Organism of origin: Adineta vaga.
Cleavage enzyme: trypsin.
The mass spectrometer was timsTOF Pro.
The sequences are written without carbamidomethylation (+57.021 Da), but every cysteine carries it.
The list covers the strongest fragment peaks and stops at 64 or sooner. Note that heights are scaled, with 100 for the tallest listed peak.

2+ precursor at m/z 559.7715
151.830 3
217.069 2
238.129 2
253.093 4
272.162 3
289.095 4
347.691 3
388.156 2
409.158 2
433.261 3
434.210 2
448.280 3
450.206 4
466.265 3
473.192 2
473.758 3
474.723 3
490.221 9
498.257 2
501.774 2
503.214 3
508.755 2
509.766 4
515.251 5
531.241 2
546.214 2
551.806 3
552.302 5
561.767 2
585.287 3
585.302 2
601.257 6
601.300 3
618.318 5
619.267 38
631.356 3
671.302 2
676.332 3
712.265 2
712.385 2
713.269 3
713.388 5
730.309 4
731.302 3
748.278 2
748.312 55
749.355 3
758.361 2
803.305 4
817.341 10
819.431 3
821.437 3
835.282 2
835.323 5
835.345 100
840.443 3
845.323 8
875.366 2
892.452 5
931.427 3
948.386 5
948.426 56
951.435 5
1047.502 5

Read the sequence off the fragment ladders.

Since the precursor at m/z 559.7715 has charge 2+, its neutral mass is 1117.528 Da.

y series, C-terminal end first, starting from the mass of water plus a proton (19.018):
y 490.221: +471.203 = unidentified residues
y 619.267: +129.046 = E
y 748.312: +129.045 = E
y 835.345: +87.033 = S
y 948.426: +113.081 = L/I
y 1047.502: +99.076 = V
MH+ - last y ion: 71.03 = A

Sequence with mass gaps: AVLSEE[gap 471.203]. Leu and Ile weigh the same, so both are written L.

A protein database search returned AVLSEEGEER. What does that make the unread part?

The gap of 471.203 is GEER, calculated 471.208.
The peptide's calculated mass is 1117.525 Da.

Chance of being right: 99%
Annotated peaks: 473.192 -> y4-NH3; 474.723 -> y8++; 490.221 -> y4; 515.251 -> y9-H2O++; 601.257 -> y5-H2O; 619.267 -> y5; 730.309 -> y6-H2O; 748.312 -> y6; 817.341 -> y7-H2O; 835.345 -> y7; 948.426 -> y8; 1047.502 -> y9